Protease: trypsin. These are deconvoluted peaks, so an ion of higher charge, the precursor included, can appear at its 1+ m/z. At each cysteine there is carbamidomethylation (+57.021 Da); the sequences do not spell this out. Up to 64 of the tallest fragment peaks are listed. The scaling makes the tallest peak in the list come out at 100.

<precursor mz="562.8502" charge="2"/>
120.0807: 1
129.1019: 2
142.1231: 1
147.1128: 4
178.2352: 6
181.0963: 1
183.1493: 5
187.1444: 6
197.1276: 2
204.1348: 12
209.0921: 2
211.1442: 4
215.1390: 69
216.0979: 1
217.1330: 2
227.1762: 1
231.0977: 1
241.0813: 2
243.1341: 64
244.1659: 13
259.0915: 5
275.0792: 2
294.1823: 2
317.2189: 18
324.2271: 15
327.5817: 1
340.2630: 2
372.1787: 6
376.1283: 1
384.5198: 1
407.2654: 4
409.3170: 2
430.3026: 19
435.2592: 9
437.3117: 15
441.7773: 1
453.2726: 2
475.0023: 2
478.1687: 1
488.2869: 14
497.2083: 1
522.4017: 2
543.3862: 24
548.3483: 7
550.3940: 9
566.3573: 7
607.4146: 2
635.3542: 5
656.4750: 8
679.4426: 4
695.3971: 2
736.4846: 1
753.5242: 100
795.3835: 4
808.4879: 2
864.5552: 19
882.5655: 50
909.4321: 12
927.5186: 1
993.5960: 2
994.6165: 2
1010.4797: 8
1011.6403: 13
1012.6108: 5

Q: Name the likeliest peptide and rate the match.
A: LQ[Deamidated]EPILLLGK (confidence 98%)

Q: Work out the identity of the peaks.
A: 147.11 (y1), 204.13 (y2), 317.22 (y3), 430.30 (y4), 543.39 (y5), 656.48 (y6), 753.52 (y7), 882.57 (y8), 243.13 (b2), 372.18 (b3), 695.40 (b6), 808.49 (b7), 129.10 (y1-H2O), 864.56 (y8-H2O), 993.60 (y9-H2O), 215.14 (a2), 183.15 (int(PI-CO)), 211.14 (int(PI)), 227.18 (int(IL)), 231.10 (int(Q[Deamidated]E-CO)), 241.08 (int(Q[Deamidated]E-H2O)), 259.09 (int(Q[Deamidated]E)), 324.23 (int(PIL)), 437.31 (int(PILL)), 453.27 (int(EPIL)), 550.39 (int(PILLL)), 607.41 (int(PILLLG))